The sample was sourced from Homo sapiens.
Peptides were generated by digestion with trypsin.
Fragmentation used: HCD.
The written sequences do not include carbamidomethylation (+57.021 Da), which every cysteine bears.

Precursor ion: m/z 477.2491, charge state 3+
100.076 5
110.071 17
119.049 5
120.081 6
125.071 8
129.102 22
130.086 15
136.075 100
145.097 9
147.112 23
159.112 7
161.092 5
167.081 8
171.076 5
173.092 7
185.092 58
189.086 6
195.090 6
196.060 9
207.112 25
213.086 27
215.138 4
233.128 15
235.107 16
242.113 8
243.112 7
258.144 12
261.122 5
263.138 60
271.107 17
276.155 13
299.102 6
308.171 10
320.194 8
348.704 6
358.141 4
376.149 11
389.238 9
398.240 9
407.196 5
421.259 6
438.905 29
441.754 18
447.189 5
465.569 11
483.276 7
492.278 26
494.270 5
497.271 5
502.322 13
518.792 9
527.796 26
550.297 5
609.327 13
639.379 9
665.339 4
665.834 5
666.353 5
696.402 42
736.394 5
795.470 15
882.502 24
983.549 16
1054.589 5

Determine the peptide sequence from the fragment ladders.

Given a precursor m/z of 477.2491 and a charge of 3+, the neutral mass equals 1428.725 Da.

Series: y; read from: C-terminus; start: water plus a proton (19.018):
y1 147.112: +128.094 = K
y2 276.155: +129.043 = E
y3 389.238: +113.083 = L/I
y4 502.322: +113.084 = L/I
y5 639.379: +137.057 = H
y6 696.402: +57.023 = G
y7 795.470: +99.068 = V
y8 882.502: +87.032 = S
y9 983.549: +101.047 = T
y10 1054.589: +71.040 = A
From the end of the y ladder to the whole peptide (MH+): 375.14 = an open gap

b series from the N-terminal end, starting value H+ (1.007):
b2 213.086: +212.079 = perhaps D + P (order unknown)
b3 376.149: +163.063 = Y
b4 447.189: +71.040 = A

From these steps alone: (212.079 Da)YATSVGHLLEK. L stands for leucine or isoleucine, which have the same mass.

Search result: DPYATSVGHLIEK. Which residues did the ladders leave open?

The gap of 212.079 is DP, calculated 212.080.
The whole peptide comes to 1428.725 Da, against 1428.725 measured.

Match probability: 99%
Matched peaks:
* 110.071 = immonium H
* 129.102 = y1-H2O
* 130.086 = y1-NH3
* 136.075 = immonium Y
* 145.097 = int. AT-CO
* 147.112 = y1
* 161.092 = int. TS-CO
* 171.076 = int. TS-H2O
* 173.092 = int. AT
* 185.092 = a2
* 189.086 = int. TS
* 207.112 = int. YA-CO
* 213.086 = b2
* 233.128 = int. PY-CO
* 235.107 = int. YA
* 258.144 = y2-H2O
* 261.122 = int. PY
* 276.155 = y2
* 308.171 = int. GHL
* 320.194 = y5^2
* 348.704 = y6^2
* 358.141 = b3-H2O
* 376.149 = b3
* 389.238 = y3
* 398.240 = y7^2
* 438.905 = y12^3
* 441.754 = y8^2
* 447.189 = b4
* 483.276 = y9-H2O^2
* 492.278 = y9^2
* 502.322 = y4
* 518.792 = y10-H2O^2
* 527.796 = y10^2
* 609.327 = y11^2
* 639.379 = y5
* 696.402 = y6
* 795.470 = y7
* 882.502 = y8
* 983.549 = y9
* 1054.589 = y10